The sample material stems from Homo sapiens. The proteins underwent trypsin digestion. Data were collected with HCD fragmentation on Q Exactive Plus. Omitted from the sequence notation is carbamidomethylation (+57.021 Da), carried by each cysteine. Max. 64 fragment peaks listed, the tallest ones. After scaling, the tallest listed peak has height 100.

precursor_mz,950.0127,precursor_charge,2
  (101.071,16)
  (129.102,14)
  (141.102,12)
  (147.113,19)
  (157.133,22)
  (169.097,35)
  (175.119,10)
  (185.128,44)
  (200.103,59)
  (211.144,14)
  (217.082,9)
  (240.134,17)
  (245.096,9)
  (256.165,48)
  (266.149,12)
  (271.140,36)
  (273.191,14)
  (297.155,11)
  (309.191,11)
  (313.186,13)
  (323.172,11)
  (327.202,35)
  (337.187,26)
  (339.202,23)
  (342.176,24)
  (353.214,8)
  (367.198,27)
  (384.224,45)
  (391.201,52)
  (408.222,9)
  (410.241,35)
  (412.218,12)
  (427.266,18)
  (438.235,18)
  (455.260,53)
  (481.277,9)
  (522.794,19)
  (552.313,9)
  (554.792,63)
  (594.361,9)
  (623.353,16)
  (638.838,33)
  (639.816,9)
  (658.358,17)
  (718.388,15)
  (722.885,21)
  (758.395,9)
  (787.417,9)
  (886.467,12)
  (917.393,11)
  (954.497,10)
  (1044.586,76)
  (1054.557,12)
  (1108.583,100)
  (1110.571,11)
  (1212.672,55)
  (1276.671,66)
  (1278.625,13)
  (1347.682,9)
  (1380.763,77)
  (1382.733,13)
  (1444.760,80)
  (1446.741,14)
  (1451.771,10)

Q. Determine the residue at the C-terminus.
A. That is lysine (K).

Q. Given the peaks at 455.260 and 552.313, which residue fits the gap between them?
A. The gap is 97.053, which matches proline (P), residue mass 97.053.

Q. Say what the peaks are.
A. y1 = 147.11; y3 = 391.20; y6 = 658.36; y9 = 954.50; y11 = 1108.58; y11 2+ = 554.79; y13 = 1276.67; y13 2+ = 638.84; y15 = 1444.76; y15 2+ = 722.89; y16 2+ = 758.40; b2 = 185.13; b3 = 256.17; b4 = 384.22; b5 = 455.26; b6 = 552.31; b7 = 623.35; y1-H2O = 129.10; y3-CH4SO = 327.20; y6-CH4SO = 594.36; y11-CH4SO = 1044.59; y11-CH4SO 2+ = 522.79; y13-CH4SO = 1212.67; y15-CH4SO = 1380.76; b4-NH3 = 367.20; b5-NH3 = 438.24; a2 = 157.13; a5 = 427.27; int(AP-CO) = 141.10; int(AP) = 169.10; int(AQ) = 200.10; int(PL) = 211.14; int(APA) = 240.13; int(PM[+15.9949]) = 245.10; int(PAP) = 266.15; int(AQA) = 271.14; int(QAP) = 297.16; int(LAQ) = 313.19; int(PAPG) = 323.17; int(APAP) = 337.19; immonium Q = 101.07

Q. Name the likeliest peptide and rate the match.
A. ALAQAPAPAPGPAQGPLPM[+15.9949]K - secure, 99%

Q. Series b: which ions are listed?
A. b2, b3, b4, b5, b6 and b7.

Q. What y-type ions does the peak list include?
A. y1, y3, y6, y9, y11, y13, y15 and y16.

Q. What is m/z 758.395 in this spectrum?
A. m/z 758.395 = y16 2+; the last 16 residues (APAPAPGPAQGPLPMK), charge 2+.

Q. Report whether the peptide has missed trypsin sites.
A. Zero missed sites.